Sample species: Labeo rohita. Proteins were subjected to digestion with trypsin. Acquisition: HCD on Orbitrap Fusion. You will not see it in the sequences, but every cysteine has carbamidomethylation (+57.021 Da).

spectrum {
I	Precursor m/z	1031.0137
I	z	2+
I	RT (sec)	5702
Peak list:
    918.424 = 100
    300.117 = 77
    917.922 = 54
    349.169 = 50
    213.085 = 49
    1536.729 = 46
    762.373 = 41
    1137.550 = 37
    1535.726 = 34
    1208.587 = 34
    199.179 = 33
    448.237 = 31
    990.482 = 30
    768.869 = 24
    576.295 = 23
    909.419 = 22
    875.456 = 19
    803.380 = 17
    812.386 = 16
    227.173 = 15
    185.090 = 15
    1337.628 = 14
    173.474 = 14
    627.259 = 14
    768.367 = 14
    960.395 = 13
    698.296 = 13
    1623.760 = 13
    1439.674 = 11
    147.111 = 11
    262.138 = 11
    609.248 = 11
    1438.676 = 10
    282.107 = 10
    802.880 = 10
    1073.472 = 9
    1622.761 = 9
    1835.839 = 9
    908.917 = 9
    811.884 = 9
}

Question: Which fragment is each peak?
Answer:
* 147.111 = y1 +K
* 262.138 = y2 +D
* 349.169 = y3 +S
* 448.237 = y4 +V
* 576.295 = y5 +Q
* 762.373 = y6 +W
* 875.456 = y7 +I
* 990.482 = y8 +D
* 1137.550 = y9 +F
* 1208.587 = y10 +A
* 1337.628 = y11 +E
* 1438.676 = y12 +T
* 1535.726 = y13 +P
* 768.367 = y13 2+
* 1622.761 = y14 +S
* 811.884 = y14 2+
* 917.922 = y16 2+ +PD
* 227.173 = b2 +LL
* 802.880 = y14-H2O 2+
* 908.917 = y16-H2O 2+
* 199.179 = a2
* 185.090 = internal-SP
* 213.085 = internal-PD
* 282.107 = internal-PDS-H2O
* 300.117 = internal-PDS
* 627.259 = internal-PDSPTE
* 768.869 = y13 2+ 13C
* 803.380 = y14-H2O 2+ 13C
* 812.386 = y14 2+ 13C
* 918.424 = y16 2+ 13C
* 1439.674 = y12 13C
* 1536.729 = y13 13C
* 1623.760 = y14 13C

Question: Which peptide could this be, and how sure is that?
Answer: LLPDSPTEAFDIWQVSDK
Posterior probability: 0.99
Close rivals: none found

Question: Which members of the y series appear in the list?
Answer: y1, y2, y3, y4, y5, y6, y7, y8, y9, y10, y11, y12, y13, y14 and y16.